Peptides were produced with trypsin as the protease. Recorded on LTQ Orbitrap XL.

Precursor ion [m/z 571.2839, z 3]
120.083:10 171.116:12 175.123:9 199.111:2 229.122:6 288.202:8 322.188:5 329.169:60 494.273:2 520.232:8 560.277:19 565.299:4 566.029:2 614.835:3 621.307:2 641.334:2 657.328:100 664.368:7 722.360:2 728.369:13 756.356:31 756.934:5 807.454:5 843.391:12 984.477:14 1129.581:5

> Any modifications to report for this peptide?
No modifications to list.

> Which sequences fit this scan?
* ALHTAFDLDAPARQGE, 0.99

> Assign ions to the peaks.
120.083: imm. F; 322.188: b3; 329.169: y6^2; 494.273: b5; 560.277: y5; 641.334: b6; 657.328: y6; 728.369: y7; 756.356: b7; 843.391: y8; 984.477: b9

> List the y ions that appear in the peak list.
y5, y6, y7 and y8.

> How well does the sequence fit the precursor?
The calculated value is m/z 571.2848, and the resulting error is -1.6 ppm.

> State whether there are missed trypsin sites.
1 missed: after R13.